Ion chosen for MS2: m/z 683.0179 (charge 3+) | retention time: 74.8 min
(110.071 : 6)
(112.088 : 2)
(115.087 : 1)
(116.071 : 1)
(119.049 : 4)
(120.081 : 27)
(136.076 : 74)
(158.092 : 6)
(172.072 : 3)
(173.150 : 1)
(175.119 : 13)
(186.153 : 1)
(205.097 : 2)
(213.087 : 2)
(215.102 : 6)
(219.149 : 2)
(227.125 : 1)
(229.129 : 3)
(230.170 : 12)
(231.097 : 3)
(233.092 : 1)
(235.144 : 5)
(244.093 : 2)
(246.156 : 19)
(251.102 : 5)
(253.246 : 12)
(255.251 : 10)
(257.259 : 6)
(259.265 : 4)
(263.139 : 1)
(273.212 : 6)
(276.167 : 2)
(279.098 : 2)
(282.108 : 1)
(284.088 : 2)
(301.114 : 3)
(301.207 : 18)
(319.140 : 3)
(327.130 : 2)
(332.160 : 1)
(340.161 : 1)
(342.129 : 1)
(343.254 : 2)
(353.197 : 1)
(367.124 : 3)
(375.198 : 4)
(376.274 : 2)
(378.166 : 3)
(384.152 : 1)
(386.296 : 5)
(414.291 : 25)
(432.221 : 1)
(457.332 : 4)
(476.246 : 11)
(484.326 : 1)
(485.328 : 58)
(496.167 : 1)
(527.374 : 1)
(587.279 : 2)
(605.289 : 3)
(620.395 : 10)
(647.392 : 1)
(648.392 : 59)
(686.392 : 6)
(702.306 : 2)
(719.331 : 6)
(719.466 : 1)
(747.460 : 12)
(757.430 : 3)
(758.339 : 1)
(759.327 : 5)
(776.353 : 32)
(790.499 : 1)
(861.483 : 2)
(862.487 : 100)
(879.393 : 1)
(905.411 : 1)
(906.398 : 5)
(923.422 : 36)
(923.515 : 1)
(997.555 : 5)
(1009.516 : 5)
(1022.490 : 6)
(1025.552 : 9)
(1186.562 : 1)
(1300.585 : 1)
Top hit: (+229.16)-ALAYVDYVFGNETEAR
P(correct): 99%
PTMs: a TMT 6/10/11-plex tag on the N-terminus | Elemental formula: C90[13C]4H140N21[15N]O29 | Calculated monoisotopic mass: 2046.0261 Da | Error: +2.8 ppm | Intensity explained: 86% | Bond coverage: 15 of 15 | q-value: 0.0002 | Species: Pisum sativum
Peak assignments: {"y1": 175.119, "y2": 246.156, "y3": 375.198, "y4": 476.246, "y5": 605.289, "y6": 719.331, "y7": 776.353, "y8": 923.422, "y9": 1022.490, "y11": 1300.585, "b1": 301.207, "b2": 414.291, "b3": 485.328, "b4": 648.392, "b5": 747.460, "b6": 862.487, "b7": 1025.552, "y1-NH3": 158.092, "y2-NH3": 229.129, "y5-H2O": 587.279, "y6-NH3": 702.306, "y7-H2O": 758.339, "y7-NH3": 759.327, "y8-H2O": 905.411, "y8-NH3": 906.398, "a1": 273.212, "a2": 386.296, "a3": 457.332, "a4": 620.395, "a5": 719.466, "a7": 997.555, "GN internal": 172.072, "FG internal": 205.097, "ET-H2O internal": 213.087, "VD internal": 215.102, "ET internal": 231.097, "YV-CO internal": 235.144, "NE internal": 244.093, "DY-CO internal": 251.102, "YV internal": 263.139, "DY internal": 279.098, "GNE internal": 301.114, "FGN internal": 319.140, "YVD internal": 378.166, "immonium R-NH3": 112.088, "immonium F": 120.081, "immonium Y": 136.076, "whole tag": 230.170}

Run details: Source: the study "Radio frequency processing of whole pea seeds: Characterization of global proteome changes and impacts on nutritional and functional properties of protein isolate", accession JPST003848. Sampled organism(s): Lathyrus oleraceus subsp. oleraceus. Enzyme: trypsin. Run on Q Exactive.